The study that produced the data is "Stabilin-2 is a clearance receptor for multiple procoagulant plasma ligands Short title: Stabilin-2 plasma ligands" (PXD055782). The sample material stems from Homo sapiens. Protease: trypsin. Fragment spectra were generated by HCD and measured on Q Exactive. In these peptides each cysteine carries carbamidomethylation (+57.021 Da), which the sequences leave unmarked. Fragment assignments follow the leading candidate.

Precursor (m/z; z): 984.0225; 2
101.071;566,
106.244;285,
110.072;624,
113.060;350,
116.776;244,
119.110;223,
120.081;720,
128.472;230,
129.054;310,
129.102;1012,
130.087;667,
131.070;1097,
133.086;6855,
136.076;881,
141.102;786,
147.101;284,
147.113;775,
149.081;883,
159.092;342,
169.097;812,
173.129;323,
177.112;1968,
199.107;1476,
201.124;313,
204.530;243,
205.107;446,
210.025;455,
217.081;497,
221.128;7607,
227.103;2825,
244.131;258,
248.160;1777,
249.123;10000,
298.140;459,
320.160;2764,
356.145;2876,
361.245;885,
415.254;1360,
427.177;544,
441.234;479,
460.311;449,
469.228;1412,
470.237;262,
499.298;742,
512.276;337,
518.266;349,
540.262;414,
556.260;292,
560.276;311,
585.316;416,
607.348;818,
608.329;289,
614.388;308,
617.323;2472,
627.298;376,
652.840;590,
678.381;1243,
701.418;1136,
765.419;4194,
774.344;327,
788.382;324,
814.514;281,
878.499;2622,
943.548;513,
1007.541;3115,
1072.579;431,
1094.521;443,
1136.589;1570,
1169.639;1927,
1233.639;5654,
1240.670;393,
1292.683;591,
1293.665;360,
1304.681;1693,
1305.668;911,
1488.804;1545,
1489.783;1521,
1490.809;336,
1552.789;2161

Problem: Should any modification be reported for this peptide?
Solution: Reportable modification: yes; oxidation on M14.

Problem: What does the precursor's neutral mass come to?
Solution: Multiplying (m/z − 1.00728) by 2 gives a neutral mass of 1966.030 Da.

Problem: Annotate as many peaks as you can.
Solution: y1 147.113 | y2 248.160 | y3 361.245 | y4 460.311 | y5 607.348 | y6 678.381 | y7 765.419 | y8 878.499 | y9 1007.541 | y10 1136.589 | y11 1233.639 | y11^2 617.323 | y12 1304.681 | y12^2 652.840 | y14 1552.789 | y1-H2O 129.102 | y1-NH3 130.087 | y6-CH4SO 614.388 | y7-CH4SO 701.418 | y9-CH4SO 943.548 | y10-NH3^2 560.276 | y11-CH4SO 1169.639 | y12-CH4SO 1240.670 | int APE 298.140 | int TFA 320.160 | int PEE 356.145 | int PEEI 469.228 | int PEEIS 556.260 | int PEEISA 627.298 | Imm-Q 101.071 | Imm-F 120.081

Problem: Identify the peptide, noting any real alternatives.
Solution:
#1 GQTKTFAPEEISAM[Oxidation]VLTK: 0.90

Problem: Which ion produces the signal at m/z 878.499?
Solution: The peak at m/z 878.499 is the ion y8, which here means the last 8 residues (ISAMVLTK), charge 1+.

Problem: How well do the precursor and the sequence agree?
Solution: The theoretical value, m/z 984.0113, yields a relative error of +11.3 ppm.

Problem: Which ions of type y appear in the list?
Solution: y1, y2, y3, y4, y5, y6, y7, y8, y9, y10, y11, y12 and y14.

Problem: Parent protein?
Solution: Endoplasmic reticulum chaperone BiP (HSPA5, P11021), residues 135 to 152.